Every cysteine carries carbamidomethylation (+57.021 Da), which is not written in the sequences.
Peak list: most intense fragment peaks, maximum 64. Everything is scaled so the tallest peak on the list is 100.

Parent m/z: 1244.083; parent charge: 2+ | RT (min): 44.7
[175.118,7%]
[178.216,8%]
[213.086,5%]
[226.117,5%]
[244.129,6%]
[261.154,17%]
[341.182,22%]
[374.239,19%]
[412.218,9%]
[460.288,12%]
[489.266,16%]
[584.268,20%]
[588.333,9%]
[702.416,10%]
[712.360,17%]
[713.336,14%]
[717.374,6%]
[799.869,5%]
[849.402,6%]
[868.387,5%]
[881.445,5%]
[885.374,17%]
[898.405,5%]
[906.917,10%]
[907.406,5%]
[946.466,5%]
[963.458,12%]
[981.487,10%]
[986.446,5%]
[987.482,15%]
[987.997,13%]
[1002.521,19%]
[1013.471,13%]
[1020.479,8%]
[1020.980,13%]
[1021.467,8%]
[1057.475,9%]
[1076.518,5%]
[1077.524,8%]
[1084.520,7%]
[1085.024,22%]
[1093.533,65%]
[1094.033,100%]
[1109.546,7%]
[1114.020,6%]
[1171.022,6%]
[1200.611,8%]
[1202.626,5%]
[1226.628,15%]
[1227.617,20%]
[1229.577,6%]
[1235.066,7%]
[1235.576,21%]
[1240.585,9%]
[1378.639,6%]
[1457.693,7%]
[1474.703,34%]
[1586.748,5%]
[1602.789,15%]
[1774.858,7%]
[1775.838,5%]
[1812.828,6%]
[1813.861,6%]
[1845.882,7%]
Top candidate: WDPDKAGDKPHMQTYEVDLNK
Posterior probability: 99%
Runners-up: none close
Modifications: none | Formula: C109H163N29O36S | Monoisotopic mass: 2486.1536 Da | Backbone bonds with an ion: 15 of 20 | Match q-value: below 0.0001 | From protein: Succinate dehydrogenase [ubiquinone] iron-sulfur subunit, mitochondrial (SDHB, P21912) | Location: 47-67 | Taxon: Homo sapiens | Precursor neutral mass: 2486.151 Da | Residues the ladder does not order: W1-D2, P3-D4, G7-D8, P10-H11, T14-Y15
Labelled peaks:
1094.033  y19^2+ 13C
1093.533  y19^2+
1474.703  y12
1085.024  y19-NH3^2+
341.182  int PDK
1235.576  p-NH3^2+
584.268  int PDKAGD
374.239  y3
885.374  b8
261.154  y2
489.266  y4
1602.789  y13
987.482  y17^2+
713.336  b6
1013.471  b9
981.487  y8
588.333  y5
1057.475  b18^2+
1240.585  y10
412.218  int PDKA
1845.882  y16
1457.693  y12-NH3
1109.546  y9
1084.520  y19-H2O^2+
1235.066  p-H2O^2+
1774.858  y15
717.374  y6
1114.020  b19^2+
244.129  y2-NH3
1378.639  b12
1171.022  b20^2+
1229.577  b11-H2O
213.086  int DP

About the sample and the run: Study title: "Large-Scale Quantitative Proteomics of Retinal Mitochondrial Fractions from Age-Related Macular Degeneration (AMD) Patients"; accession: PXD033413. In terms of species, the sample is from Homo sapiens. The proteins were cleaved with trypsin. The measurements were made on Orbitrap Fusion Lumos.